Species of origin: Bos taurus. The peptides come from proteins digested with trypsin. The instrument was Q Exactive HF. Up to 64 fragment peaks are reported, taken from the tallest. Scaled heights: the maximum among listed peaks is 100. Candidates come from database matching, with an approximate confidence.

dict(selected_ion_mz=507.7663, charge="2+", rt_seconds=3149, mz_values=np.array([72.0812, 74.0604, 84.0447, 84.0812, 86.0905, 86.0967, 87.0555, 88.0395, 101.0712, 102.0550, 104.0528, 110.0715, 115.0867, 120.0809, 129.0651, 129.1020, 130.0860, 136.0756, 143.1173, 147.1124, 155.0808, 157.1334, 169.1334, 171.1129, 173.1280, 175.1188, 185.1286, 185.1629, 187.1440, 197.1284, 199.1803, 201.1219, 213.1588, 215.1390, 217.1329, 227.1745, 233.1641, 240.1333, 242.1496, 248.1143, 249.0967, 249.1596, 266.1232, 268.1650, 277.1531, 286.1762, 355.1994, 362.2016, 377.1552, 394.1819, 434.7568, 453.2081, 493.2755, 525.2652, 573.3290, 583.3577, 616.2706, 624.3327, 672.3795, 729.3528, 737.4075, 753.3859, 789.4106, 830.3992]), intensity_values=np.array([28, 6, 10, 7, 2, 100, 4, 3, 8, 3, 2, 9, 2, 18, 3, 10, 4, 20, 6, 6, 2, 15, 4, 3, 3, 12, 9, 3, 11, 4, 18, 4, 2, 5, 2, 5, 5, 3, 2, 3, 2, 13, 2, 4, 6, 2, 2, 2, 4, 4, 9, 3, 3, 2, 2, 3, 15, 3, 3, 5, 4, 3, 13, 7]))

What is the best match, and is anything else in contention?
ALTLYYDR
Certainty: 0.95
Close rivals: nothing close

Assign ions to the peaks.
Imm-T 74.0604
Imm-L/I 86.0967
Imm-D 88.0395
Imm-Y 136.0756
a2 157.1334
y1 175.1188
b2 185.1286
int LT-CO 187.1440
int LT-H2O 197.1284
int LT 215.1390
int LY-CO 249.1596
b3-H2O 268.1650
int LY 277.1531
b3 286.1762
y3 453.2081
y4 616.2706
y5 729.3528
y6 830.3992

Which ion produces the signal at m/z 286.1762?
m/z 286.1762 is due to b3, that is, the first 3 residues (ALT), charge 1+.